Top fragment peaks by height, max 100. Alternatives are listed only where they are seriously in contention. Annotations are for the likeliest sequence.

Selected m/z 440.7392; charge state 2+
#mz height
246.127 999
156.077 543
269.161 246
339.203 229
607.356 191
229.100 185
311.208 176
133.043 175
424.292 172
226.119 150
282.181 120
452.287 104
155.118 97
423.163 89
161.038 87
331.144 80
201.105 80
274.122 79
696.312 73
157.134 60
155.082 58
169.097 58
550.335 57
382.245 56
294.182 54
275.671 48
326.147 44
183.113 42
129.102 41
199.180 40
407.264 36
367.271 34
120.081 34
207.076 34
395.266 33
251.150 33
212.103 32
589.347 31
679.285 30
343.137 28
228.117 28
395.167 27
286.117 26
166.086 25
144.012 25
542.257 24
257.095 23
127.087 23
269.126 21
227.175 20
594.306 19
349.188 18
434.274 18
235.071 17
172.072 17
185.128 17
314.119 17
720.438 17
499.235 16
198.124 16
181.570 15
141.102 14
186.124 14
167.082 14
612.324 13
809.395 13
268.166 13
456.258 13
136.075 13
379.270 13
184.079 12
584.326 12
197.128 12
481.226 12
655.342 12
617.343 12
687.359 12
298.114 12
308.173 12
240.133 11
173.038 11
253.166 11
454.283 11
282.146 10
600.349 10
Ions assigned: 156.08 (y1+ +H); 269.16 (y2+ +I); 382.25 (y3+ +L); 550.34 (y5+ +PA); 275.67 (y5++); 607.36 (y6+ +G); 720.44 (y7+ +L); 274.12 (b2+ +C[+57.0215]L); 331.14 (b3+ +G); 499.24 (b5+ +PA); 251.15 (y2-H2O+); 481.23 (b5-H2O+); 594.31 (b6-H2O+); 133.04 (a1+); 246.13 (a2+); 127.09 (internal GP-CO); 141.10 (internal PA-CO); 155.08 (internal GP); 157.13 (internal AL-CO); 169.10 (internal PA); 185.13 (internal AL); 199.18 (internal LI-CO); 226.12 (internal GPA); 227.18 (internal LI); 268.17 (internal LGP); 282.18 (internal PAL); 339.20 (internal LGPA); 395.27 (internal PALI)
First choice: C[+57.0215]LGPALIH - strong, 95%
Formula: C39H65N11O10S; Mass error: +0.2 ppm; Explained intensity: 62%; Specificity: one end was not made by the enzyme; Residues the ladder does not order: P4-A5

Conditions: The biological material was derived from Homo sapiens. The peptides come from proteins digested with chymotrypsin. Instrument: Orbitrap Eclipse, HCD.